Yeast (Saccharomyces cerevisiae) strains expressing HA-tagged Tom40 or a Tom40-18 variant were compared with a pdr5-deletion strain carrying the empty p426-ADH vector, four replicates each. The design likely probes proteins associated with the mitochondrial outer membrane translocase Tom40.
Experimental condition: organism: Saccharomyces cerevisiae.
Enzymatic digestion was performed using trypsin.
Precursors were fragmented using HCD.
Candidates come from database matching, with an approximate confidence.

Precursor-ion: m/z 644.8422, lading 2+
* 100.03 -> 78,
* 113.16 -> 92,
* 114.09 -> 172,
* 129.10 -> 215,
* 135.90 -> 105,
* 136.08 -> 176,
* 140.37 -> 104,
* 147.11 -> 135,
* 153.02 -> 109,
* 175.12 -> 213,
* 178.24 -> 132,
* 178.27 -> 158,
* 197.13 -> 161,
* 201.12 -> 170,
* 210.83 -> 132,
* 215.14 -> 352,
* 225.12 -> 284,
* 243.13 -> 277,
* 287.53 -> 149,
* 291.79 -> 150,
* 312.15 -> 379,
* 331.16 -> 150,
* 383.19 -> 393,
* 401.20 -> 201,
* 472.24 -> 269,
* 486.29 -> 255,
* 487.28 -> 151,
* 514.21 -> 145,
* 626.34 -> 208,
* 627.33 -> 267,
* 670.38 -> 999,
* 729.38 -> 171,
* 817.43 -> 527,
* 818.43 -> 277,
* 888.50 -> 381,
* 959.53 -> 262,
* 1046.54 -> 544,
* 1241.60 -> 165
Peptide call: [Acetyl]-VTSAAFPSPIEK (0.90)
Modifications: acetylation on the N-terminus | Theoretical neutral mass: 1287.6711 Da | Mass error: -0.9 ppm | Intensity explained: 64% | Cleavages seen: 7 of 11 | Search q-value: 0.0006 | Observed mass: 1287.670 Da | Residues whose order the peaks leave open: V1-T2, P7-S8, P9-E11
Peak annotations: y_6 = 670.38; y_10 = 1046.54; y_7 = 817.43; b_4-H2O = 383.19; y_8 = 888.50; b_3-H2O = 312.15; a_2 = 215.14; b_2-H2O = 225.12; b_2 = 243.13; b_5 = 472.24; y_9 = 959.53; y_4 = 486.29; y_1-H2O = 129.10; b_4 = 401.20; a_1 = 114.09; internal-TSAA = 331.16; y_1 = 147.11